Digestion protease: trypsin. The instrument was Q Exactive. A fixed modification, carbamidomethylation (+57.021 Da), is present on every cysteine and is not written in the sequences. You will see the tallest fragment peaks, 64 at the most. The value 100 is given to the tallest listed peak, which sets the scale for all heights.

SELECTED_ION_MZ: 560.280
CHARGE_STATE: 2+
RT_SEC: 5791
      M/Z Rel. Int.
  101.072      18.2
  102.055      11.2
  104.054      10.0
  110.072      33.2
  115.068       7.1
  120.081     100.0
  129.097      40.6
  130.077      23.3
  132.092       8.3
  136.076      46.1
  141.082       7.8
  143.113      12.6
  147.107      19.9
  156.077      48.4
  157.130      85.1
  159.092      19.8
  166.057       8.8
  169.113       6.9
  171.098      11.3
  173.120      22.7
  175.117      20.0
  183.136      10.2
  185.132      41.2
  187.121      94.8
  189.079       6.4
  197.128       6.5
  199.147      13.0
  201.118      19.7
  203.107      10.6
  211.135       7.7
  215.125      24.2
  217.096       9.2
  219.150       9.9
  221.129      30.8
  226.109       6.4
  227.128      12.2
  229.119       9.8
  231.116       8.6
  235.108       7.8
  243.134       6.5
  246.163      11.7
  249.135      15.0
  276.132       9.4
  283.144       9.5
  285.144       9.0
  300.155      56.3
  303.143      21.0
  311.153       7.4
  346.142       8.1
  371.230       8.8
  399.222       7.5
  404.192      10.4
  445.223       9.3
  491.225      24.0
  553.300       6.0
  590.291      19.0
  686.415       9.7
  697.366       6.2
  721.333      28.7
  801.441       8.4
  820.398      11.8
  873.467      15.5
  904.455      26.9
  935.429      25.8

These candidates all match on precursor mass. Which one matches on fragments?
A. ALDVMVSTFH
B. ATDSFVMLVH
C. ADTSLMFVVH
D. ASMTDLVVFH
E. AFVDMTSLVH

ALDVMVSTFH, listed as A. Number of matched b and y ions: 11 for A, 1 for B, 1 for C, 2 for D and 1 for E.

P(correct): 0.99
Explained peaks:
| m/z | ion |
|---|---|
| 104.054 | imm(M) |
| 110.072 | imm(H) |
| 120.081 | imm(F) |
| 156.077 | y1 |
| 185.132 | b2 |
| 300.155 | b3 |
| 303.143 | y2 |
| 346.142 | internal DVM |
| 371.230 | a4 |
| 399.222 | b4 |
| 404.192 | y3 |
| 491.225 | y4 |
| 590.291 | y5 |
| 721.333 | y6 |
| 820.398 | y7 |
| 935.429 | y8 |